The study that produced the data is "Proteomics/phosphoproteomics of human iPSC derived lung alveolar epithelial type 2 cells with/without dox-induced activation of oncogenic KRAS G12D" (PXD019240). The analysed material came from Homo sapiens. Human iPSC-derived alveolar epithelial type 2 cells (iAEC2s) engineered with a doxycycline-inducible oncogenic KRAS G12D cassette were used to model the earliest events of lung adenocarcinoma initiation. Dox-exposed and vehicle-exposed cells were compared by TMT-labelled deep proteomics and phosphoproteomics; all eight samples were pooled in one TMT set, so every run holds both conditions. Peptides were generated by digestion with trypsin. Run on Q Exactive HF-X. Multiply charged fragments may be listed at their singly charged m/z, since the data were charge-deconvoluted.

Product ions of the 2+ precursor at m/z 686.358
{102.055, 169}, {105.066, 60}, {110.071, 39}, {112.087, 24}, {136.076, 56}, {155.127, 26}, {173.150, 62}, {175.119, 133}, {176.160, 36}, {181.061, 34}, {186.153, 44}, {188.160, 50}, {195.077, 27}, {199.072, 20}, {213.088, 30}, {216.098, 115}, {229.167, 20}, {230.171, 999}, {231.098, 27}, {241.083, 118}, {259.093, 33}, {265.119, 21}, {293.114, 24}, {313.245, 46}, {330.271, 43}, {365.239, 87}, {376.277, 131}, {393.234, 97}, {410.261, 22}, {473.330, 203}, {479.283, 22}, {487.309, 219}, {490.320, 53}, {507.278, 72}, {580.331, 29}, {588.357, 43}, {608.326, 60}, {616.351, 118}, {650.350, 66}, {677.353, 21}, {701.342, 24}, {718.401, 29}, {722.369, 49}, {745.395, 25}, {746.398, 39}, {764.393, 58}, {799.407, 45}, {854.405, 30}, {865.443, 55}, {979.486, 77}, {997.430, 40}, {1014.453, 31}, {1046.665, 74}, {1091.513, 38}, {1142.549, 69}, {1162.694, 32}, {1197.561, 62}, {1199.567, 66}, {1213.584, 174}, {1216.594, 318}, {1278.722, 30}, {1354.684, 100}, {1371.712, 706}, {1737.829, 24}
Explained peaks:
m/z 136.076: immonium Y
m/z 230.171: tag ion
m/z 365.239: a1
m/z 376.277: y1
m/z 393.234: b1
m/z 479.283: a2
m/z 490.320: y2
m/z 507.278: b2
m/z 580.331: a3
m/z 608.326: b3
m/z 650.350: y3
m/z 677.353: prec-H2O(2+)
m/z 722.369: b4
m/z 764.393: y4
m/z 865.443: y5
m/z 979.486: y6
m/z 1371.712: prec
Putative peptide: [+229.1629]-YNTNC[+57.0215]NK[+229.1629] [almost certain]
Mods: a TMT 6/10/11-plex tag on the N-terminus, carbamidomethylation on C5 and a TMT 6/10/11-plex tag on K7 | Calculated monoisotopic mass: 1370.7018 Da | Matched intensity: 46% | Protein: Zinc finger protein 280C (ZNF280C, Q8ND82) | Location: 646-652 | Species: Homo sapiens | Measured neutral mass: 1370.701 Da